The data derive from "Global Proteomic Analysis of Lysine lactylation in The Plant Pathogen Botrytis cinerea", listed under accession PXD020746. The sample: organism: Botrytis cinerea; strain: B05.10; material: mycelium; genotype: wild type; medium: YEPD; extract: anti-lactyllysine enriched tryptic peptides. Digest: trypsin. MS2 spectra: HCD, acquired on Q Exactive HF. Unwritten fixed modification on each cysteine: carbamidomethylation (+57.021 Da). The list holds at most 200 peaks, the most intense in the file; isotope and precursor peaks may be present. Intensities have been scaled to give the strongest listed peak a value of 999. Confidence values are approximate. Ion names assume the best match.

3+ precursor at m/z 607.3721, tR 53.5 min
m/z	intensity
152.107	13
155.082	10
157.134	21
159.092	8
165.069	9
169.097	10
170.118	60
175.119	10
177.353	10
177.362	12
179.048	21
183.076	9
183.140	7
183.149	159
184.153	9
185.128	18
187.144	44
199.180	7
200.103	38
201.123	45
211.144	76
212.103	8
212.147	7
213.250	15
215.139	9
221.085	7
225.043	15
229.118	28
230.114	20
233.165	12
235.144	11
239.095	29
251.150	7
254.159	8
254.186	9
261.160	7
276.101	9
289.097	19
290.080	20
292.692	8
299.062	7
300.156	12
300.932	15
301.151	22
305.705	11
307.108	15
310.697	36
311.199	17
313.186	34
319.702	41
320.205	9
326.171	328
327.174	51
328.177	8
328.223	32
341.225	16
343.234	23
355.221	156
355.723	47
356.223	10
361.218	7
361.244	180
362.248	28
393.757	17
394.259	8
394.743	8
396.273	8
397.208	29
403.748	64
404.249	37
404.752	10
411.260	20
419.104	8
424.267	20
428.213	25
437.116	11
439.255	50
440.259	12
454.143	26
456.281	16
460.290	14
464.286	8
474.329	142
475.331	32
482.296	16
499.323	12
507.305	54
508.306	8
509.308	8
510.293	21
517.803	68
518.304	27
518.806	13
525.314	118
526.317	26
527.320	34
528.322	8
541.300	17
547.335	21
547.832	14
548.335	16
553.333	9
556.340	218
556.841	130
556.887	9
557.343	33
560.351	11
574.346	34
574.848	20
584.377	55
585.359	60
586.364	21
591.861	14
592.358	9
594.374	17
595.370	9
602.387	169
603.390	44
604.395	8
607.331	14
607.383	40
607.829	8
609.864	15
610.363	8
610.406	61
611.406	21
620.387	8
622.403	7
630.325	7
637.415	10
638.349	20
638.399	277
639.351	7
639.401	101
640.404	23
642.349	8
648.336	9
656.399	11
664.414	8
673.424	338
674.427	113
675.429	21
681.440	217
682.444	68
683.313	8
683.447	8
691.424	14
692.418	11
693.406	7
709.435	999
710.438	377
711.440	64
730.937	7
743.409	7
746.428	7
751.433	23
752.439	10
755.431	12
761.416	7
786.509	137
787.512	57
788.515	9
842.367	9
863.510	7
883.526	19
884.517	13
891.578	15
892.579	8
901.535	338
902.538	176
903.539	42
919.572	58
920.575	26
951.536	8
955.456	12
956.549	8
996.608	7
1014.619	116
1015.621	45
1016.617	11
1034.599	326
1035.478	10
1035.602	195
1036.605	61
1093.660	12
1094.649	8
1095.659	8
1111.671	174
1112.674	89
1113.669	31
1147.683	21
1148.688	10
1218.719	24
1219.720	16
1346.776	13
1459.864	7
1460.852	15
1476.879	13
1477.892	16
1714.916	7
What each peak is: 155.082: internal PG, 157.134: internal LA-CO, 169.097: internal AP, 183.149: internal PL-CO, 184.153: internal PL-CO iso1, 185.128: internal LA, 187.144: internal LT-CO, 200.103: internal AQ, 201.123: internal LD-CO, 211.144: internal PL, 212.147: internal PL iso1, 215.139: internal LT, 229.118: internal LD, 254.159: b2, 300.156: internal DLA, 310.697: b6-H2O 2+, 311.199: b6-H2O 2+ iso1, 313.186: internal LAQ, 319.702: b6 2+, 320.205: b6 2+ iso1, 326.171: internal PLD, 327.174: internal PLD iso1, 328.177: internal PLD iso2, 328.223: internal IK[hydroxyisobutyryl], 343.234: y2-H2O, 355.221: b7 2+, 355.723: b7 2+ iso1, 356.223: b7 2+ iso2, 361.244: y2, 362.248: y2 iso1, 393.757: y6 2+, 394.259: y6 2+ iso1, 394.743: b8-H2O 2+, 396.273: a4, 397.208: internal APLD, 403.748: b8 2+, 404.249: b8 2+ iso1, 404.752: b8 2+ iso2, 424.267: b4, 428.213: internal DLAQ, 439.255: internal PLDL, 440.259: internal PLDL iso1, 456.281: internal QIK[hydroxyisobutyryl], 460.290: b9 2+, 474.329: y3, 475.331: y3 iso1, 482.296: internal PGLTL, 507.305: b5-H2O, 508.306: b5-H2O iso1, 510.293: internal PLDLA, 517.803: b10 2+, 518.304: b10 2+ iso1, 518.806: b10 2+ iso2, 525.314: b5, 526.317: b5 iso1, 527.320: internal AQIK[hydroxyisobutyryl], 528.322: internal AQIK[hydroxyisobutyryl] iso1, 547.335: y9-H2O 2+, 547.832: y9-H2O 2+ iso1, 548.335: y9-H2O 2+ iso2, 553.333: internal PGLTLA, 556.340: y9 2+, 556.841: y9 2+ iso1, 557.343: y9 2+ iso2, 574.346: b11 2+, 574.848: b11 2+ iso1, 584.377: y4-H2O, 585.359: y4-NH3, 586.364: y4-NH3 iso1, 591.861: y10 2+, 592.358: y10 2+ iso1, 602.387: y4, 603.390: y4 iso1, 604.395: y4 iso2, 609.864: b12 2+, 610.363: b12 2+ iso1, 610.406: a6, 611.406: a6 iso1, 620.387: b6-H2O, 638.349: internal PLDLAQ, 638.399: b6, 639.351: internal PLDLAQ iso1, 639.401: b6 iso1, 640.404: b6 iso2, 656.399: y5-NH3, 673.424: y5, 674.427: y5 iso1, 675.429: y5 iso2, 681.440: a7, 682.444: a7 iso1, 683.447: a7 iso2, 691.424: b7-H2O, 709.435: b7, 710.438: b7 iso1, 711.440: b7 iso2, 786.509: y6, 787.512: y6 iso1, 788.515: y6 iso2, 883.526: y7-H2O, 891.578: a9, 892.579: a9 iso1, 901.535: y7, 902.538: y7 iso1, 903.539: y7 iso2, 919.572: b9, 920.575: b9 iso1, 996.608: y8-H2O, 1014.619: y8, 1015.621: y8 iso1, 1016.617: y8 iso2, 1034.599: b10, 1035.602: b10 iso1, 1036.605: b10 iso2, 1093.660: y9-H2O, 1094.649: y9-NH3, 1095.659: y9-NH3 iso1, 1111.671: y9, 1112.674: y9 iso1, 1113.669: y9 iso2, 1147.683: b11, 1148.688: b11 iso1, 1218.719: b12, 1219.720: b12 iso1, 1346.776: b13, 1459.864: b14
Peptide: RPGLTLAPLDLAQIK[hydroxyisobutyryl]K (fairly high)
Calculated mass: 1819.0931 Da; Explained intensity: 90%; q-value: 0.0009; Precursor neutral mass: 1819.094 Da; Residues whose order the peaks leave open: R1-P2, G3-L4, K15-K16